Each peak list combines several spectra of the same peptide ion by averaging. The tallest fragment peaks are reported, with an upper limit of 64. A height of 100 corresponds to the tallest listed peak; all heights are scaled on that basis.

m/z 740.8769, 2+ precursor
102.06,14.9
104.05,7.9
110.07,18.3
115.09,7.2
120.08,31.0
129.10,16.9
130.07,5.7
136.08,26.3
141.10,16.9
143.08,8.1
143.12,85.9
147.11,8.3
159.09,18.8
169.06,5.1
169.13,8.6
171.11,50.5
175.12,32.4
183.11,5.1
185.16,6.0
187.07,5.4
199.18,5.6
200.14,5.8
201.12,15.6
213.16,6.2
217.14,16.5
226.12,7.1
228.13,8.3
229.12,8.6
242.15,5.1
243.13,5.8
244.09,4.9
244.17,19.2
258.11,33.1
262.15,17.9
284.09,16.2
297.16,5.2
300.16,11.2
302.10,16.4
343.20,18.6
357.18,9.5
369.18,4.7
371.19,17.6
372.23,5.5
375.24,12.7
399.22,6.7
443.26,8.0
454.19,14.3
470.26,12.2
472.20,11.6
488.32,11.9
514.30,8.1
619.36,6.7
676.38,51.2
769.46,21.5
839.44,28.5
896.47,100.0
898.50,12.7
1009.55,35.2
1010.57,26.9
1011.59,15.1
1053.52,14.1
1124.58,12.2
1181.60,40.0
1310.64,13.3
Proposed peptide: GLEGDLGYGMLLSR
Certainty: 99%
Modified residues: none
Backbone bonds with an ion: 12 of 13
Protein: Cytochrome bd-II ubiquinol oxidase subunit 1 (appC, P26459)
Location: 346-359
Taxon: Escherichia coli
Residues whose order the peaks leave open: G1-L2
What each peak is:
ion	m/z
y8	896.47
a2	143.12
y6	676.38
b2	171.11
y11	1181.60
y9	1009.55
y1	175.12
y7	839.44
y9 isotope	1010.57
immonium Y	136.08
y2	262.15
EGD internal	302.10
EGD-H2O internal	284.09
LS internal	201.12
immonium E	102.06
b5-H2O	454.19
y12	1310.64
y3	375.24
y10	1124.58
y4	488.32
b5	472.20
b3	300.16
b4	357.18
DL internal	229.12
immonium M	104.05
y5	619.36
LE internal	243.13
EG internal	187.07
LS-H2O internal	183.11
EG-H2O internal	169.06

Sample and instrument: The sample was sourced from Escherichia coli. Note that fragmentation was by HCD.